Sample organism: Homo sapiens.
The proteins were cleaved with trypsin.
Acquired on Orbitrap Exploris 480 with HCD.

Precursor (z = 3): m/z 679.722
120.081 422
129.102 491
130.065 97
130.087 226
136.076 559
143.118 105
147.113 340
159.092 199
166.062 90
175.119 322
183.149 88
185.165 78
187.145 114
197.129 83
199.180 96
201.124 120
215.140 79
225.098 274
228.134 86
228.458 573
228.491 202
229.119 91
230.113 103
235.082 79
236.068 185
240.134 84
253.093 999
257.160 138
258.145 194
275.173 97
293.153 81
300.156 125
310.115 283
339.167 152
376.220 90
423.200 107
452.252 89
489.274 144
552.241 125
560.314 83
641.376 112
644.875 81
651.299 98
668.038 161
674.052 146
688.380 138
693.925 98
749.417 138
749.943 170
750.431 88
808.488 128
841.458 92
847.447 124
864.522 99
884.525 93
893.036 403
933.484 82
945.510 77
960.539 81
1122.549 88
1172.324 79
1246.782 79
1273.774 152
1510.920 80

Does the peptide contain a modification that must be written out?
The answer is no.

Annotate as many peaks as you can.
129.102 is y1-H2O, 130.087 is y1-NH3, 136.076 is imm. Y, 147.113 is y1, 197.129 is internal-VP, 201.124 is internal-EV-CO, 225.098 is a2, 229.119 is internal-EV, 230.113 is internal-TQ, 235.082 is b2-H2O, 253.093 is b2, 257.160 is y2-H2O, 258.145 is y2-NH3, 275.173 is y2, 300.156 is internal-GLE, 310.115 is b3, 376.220 is y3, 423.200 is b4, 552.241 is b5, 641.376 is y17 3+, 644.875 is b12 2+, 651.299 is b6, 674.052 is precursor-NH3 3+, 693.925 is y12 2+, 749.417 is y6, 749.943 is b14 2+, 864.522 is y15 2+, 884.525 is y16-NH3 2+, 893.036 is y16 2+, 1273.774 is y11

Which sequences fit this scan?
* DHGLEVLGLVRVPLYTQK	0.99